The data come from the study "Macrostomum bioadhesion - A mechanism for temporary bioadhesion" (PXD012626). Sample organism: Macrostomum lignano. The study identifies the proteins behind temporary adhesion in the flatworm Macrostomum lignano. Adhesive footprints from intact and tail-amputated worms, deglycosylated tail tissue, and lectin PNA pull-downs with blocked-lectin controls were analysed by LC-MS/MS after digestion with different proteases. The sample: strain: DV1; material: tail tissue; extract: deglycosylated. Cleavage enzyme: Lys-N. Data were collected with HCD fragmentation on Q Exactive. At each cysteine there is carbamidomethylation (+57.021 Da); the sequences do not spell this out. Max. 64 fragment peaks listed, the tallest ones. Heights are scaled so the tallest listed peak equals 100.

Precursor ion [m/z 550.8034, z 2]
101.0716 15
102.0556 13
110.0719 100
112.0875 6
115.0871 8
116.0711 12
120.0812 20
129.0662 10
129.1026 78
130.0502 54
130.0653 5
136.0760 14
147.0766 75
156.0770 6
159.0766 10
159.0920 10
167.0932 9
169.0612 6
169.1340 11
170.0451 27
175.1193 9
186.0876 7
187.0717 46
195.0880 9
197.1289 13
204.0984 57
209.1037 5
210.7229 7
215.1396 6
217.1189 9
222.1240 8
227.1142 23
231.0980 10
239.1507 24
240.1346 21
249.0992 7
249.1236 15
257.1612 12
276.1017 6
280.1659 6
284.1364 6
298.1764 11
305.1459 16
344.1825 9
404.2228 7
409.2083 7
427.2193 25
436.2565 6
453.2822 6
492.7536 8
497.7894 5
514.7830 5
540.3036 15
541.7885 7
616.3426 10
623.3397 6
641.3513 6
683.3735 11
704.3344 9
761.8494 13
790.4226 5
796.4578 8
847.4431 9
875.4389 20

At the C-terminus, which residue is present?
Q (glutamine).

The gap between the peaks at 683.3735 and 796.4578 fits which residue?
The spacing of 113.0843 matches leucine or isoleucine (L/I), whose residue mass is 113.0841.

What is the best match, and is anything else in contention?
  KQPVTELTGQ: 99%

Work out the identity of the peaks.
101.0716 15 immonium Q
102.0556 13 immonium E
110.0719 100 unassigned
112.0875 6 unassigned
115.0871 8 unassigned
116.0711 12 unassigned
120.0812 20 unassigned
129.0662 10 y1-H2O+
129.1026 78 unassigned
130.0502 54 y1-NH3+
130.0653 5 unassigned
136.0760 14 unassigned
147.0766 75 y1+
156.0770 6 unassigned
159.0766 10 unassigned
159.0920 10 unassigned
167.0932 9 unassigned
169.0612 6 unassigned
169.1340 11 unassigned
170.0451 27 unassigned
175.1193 9 unassigned
186.0876 7 y2-H2O+
187.0717 46 y2-NH3+
195.0880 9 unassigned
197.1289 13 unassigned
204.0984 57 y2+
209.1037 5 unassigned
210.7229 7 unassigned
215.1396 6 unassigned
217.1189 9 unassigned
222.1240 8 unassigned
227.1142 23 unassigned
231.0980 10 unassigned
239.1507 24 b2-H2O+
240.1346 21 b2-NH3+
249.0992 7 unassigned
249.1236 15 unassigned
257.1612 12 b2+
276.1017 6 unassigned
280.1659 6 internal PVT-H2O
284.1364 6 unassigned
298.1764 11 internal PVT
305.1459 16 y3+
344.1825 9 internal TEL
404.2228 7 unassigned
409.2083 7 unassigned
427.2193 25 internal PVTE
436.2565 6 b4-NH3+
453.2822 6 b4+
492.7536 8 unassigned
497.7894 5 unassigned
514.7830 5 unassigned
540.3036 15 internal PVTEL
541.7885 7 unassigned
616.3426 10 unassigned
623.3397 6 unassigned
641.3513 6 internal PVTELT
683.3735 11 b6+
704.3344 9 unassigned
761.8494 13 unassigned
790.4226 5 unassigned
796.4578 8 b7+
847.4431 9 unassigned
875.4389 20 unassigned

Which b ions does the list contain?
b2, b4, b6 and b7.

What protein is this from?
C-CAP/cofactor C-like domain-containing protein (BOX15_Mlig009264g1, A0A267GS73), residues 528 to 537 (not unique: other genes encoding it, 3).

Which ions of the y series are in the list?
y1, y2 and y3.